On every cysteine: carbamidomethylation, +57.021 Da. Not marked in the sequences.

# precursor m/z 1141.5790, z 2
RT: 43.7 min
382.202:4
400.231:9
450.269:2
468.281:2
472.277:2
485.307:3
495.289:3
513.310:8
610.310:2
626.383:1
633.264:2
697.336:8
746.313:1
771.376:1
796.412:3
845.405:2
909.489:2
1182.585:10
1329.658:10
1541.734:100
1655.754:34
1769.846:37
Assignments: 1541.734 [y14], 1769.846 [y16], 1329.658 [y12], 1182.585 [y11], 513.310 [b5], 697.336 [y6], 382.202 [b4-H2O], 495.289 [b5-H2O], 796.412 [y7], 485.307 [a5], 909.489 [y8], 610.310 [y5], 450.269 [y4], 626.383 [b6], 771.376 [y14²⁺]
Matches:
1. ALSQIIDPDFGTDIVSCGFVK, probability 99%
Elemental formula: C102H160N24O33S
Calculated monoisotopic mass: 2281.1300 Da
Share of listed intensity explained: 79%
Backbone bonds with an ion: 10 of 20
Protein match: Fe-S cluster assembly factor HCF101, chloroplastic (HCF101, Q6STH5)
Residues: 86-106
Taxon: Arabidopsis thaliana
Observed mass: 2281.143 Da
Order not fixed by the main ion series: A1-I5, P8-D9, G11-D13, G18-K21

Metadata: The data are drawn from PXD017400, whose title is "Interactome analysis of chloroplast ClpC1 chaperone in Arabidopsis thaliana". Material from Arabidopsis thaliana was analysed. In vivo substrate trapping of the chloroplast chaperone CLPC1 in Arabidopsis thaliana. Rosette leaf extracts from plants expressing STREPII-tagged CLPC1 wild type or a Walker B trap mutant were affinity purified and analysed by gel-slice LC-MS/MS to find enriched interactors. The sample: material: rosette leaf, StrepTactin affinity eluate. The sample was digested using trypsin. Run on Q Exactive.